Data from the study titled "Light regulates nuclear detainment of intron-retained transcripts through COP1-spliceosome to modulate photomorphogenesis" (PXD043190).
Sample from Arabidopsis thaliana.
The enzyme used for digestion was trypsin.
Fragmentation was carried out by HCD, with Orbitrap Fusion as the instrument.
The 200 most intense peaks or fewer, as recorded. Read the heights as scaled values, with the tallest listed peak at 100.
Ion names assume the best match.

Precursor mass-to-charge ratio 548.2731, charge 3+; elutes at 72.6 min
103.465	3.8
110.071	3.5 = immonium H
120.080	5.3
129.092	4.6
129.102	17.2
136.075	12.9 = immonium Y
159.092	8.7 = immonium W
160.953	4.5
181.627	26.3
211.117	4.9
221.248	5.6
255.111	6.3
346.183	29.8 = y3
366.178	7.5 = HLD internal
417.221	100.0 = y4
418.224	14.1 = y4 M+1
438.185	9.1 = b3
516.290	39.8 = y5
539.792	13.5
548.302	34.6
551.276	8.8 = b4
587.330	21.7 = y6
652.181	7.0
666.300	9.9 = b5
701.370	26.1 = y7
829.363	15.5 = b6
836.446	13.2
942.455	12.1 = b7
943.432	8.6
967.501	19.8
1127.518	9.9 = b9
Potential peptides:
1. WNHLDYLNAVAGNR: 99%
Modifications: none
Calculated mass: 1641.8012 Da
Mass error: -2.3 ppm
Intensity explained: 65%
Bonds covered: 9 of 13
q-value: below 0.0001